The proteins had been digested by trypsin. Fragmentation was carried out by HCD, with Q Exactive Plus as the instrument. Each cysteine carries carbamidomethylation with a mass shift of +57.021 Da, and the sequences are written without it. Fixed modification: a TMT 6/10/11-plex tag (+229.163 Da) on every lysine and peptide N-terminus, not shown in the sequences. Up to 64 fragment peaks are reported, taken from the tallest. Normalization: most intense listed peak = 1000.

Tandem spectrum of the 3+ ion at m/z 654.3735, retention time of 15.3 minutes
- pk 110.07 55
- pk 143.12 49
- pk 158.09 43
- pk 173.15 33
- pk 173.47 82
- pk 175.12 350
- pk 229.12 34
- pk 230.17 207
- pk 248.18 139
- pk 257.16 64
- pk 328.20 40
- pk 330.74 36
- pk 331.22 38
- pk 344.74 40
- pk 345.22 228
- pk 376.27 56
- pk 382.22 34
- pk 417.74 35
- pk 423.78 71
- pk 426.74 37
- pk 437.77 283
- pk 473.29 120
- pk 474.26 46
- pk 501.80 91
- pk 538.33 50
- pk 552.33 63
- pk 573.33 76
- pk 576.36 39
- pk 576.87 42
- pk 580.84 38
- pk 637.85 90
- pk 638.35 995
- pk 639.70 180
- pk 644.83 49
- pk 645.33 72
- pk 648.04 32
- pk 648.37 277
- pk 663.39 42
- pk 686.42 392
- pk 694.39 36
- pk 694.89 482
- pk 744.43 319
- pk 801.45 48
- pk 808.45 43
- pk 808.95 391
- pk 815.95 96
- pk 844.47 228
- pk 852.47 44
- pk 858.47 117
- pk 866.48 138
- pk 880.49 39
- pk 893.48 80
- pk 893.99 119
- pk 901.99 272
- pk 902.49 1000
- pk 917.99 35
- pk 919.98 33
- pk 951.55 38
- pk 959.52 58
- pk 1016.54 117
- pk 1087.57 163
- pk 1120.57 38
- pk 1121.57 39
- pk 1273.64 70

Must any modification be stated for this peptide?
No, there is none to report.

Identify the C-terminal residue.
Arginine, written R.

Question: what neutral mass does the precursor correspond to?
The calculation (m/z − 1.00728) × 3 returns 1960.099 Da.

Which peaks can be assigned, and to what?
175.12 y1, 345.22 y3, 474.26 y4, 573.33 y5, 686.42 y6, 801.45 y7, 858.47 y8, 959.52 y9, 1016.54 y10, 1087.57 y11, 1273.64 y13, 815.95 y14(2+), 331.22 b1, 344.74 b2(2+), 437.77 b4(2+), 473.29 b5(2+), 501.80 b6(2+), 552.33 b7(2+), 580.84 b8(2+), 638.35 b9(2+), 694.89 b10(2+), 744.43 b11(2+), 808.95 b12(2+), 844.47 b13(2+), 893.99 b14(2+), 158.09 y1-NH3, 257.16 y2-NH3, 328.20 y3-NH3, 648.37 parent-H2O(3+), 229.12 DI internal, 230.17 intact tag

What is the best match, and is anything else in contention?
TKGEAGTGDIVEAVR
Confidence in the match: 99%
Runners-up: nothing close

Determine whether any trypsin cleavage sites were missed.
Number missed: 1, directly after K2.

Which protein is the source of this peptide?
pyridoxal 5'-phosphate synthase (glutamine hydrolyzing) (CTHT_0037170, G0S7V9, Chaetomium thermophilum), residues 158 to 172.